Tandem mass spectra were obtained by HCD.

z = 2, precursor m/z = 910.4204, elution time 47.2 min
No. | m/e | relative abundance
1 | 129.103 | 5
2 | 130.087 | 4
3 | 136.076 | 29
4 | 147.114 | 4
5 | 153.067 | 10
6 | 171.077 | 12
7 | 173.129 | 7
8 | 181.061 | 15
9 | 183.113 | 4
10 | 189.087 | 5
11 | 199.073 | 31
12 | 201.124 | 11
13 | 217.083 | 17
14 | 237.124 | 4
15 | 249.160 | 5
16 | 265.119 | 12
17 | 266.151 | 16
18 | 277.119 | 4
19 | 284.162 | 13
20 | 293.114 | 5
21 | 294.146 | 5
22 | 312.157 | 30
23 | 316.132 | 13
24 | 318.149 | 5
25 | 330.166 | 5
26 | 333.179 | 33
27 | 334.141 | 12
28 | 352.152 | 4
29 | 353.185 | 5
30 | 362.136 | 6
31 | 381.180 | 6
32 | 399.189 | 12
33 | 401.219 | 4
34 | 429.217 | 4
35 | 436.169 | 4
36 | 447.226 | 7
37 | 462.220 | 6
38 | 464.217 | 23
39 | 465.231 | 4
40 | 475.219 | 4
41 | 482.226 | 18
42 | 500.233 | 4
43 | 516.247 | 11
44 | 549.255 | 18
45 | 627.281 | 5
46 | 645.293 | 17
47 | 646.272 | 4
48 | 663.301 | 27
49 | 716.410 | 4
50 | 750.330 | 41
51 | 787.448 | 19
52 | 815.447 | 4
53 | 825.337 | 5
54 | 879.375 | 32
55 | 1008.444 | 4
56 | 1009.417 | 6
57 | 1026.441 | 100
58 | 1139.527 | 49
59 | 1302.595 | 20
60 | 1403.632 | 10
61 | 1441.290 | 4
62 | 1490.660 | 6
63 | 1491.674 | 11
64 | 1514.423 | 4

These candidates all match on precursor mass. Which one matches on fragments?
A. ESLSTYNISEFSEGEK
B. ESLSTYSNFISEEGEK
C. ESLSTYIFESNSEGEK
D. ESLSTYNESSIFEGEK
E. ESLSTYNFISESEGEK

ESLSTYIFESNSEGEK, labeled C. Matching b and y ions: 10 for A, 9 for B, 14 for C, 9 for D and 10 for E.

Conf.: 99%
Marked peaks: y1-H2O at 129.103, y1-NH3 at 130.087, imm(Y) at 136.076, y1 at 147.114, SL-CO internal at 173.129, SL-H2O internal at 183.113, a2 at 189.087, b2-H2O at 199.073, SL internal at 201.124, b2 at 217.083, TY-CO internal at 237.124, TY internal at 265.119, FE internal at 277.119, b3-H2O at 312.157, b3 at 330.166, y3 at 333.179, STY-H2O internal at 334.141, STY internal at 352.152, b4-H2O at 399.189, y4 at 462.220, b5-H2O at 500.233, y5 at 549.255, y6-H2O at 645.293, y6-NH3 at 646.272, y6 at 663.301, y7 at 750.330, y8 at 879.375, y9-NH3 at 1009.417, y9 at 1026.441, y10 at 1139.527, y11 at 1302.595, y12 at 1403.632, y13 at 1490.660, y13 isotope at 1491.674